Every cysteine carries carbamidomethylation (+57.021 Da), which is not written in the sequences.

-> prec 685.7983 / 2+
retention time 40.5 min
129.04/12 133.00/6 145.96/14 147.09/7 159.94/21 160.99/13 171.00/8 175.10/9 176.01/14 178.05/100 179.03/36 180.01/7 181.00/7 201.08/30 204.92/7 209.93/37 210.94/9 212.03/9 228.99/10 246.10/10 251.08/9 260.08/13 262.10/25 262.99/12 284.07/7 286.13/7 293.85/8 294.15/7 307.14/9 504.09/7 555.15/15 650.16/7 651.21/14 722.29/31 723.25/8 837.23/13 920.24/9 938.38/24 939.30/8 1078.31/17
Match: DLGM[+15.9949]TDAFEEAR
Assignment confidence: 99%
Runners-up: nothing close
Modifications: oxidation on M4; Formula: C56H87N15O23S; Bonds covered: 9 of 11; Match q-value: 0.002
Peak identities: y1 = 175.10 | a2 = 201.08 | b2-17 = 212.03 | b2 = 228.99 | y2 = 246.10 | b3 = 286.13 | y4 = 504.09 | y5 = 651.21 | y6 = 722.29 | y6+i = 723.25 | y7 = 837.23 | y8 = 938.38 | y8+i = 939.30

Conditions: Proteins were subjected to digestion with trypsin. The method of fragmentation was HCD. Fragments were measured at unit resolution, so match them within 0.5 m/z.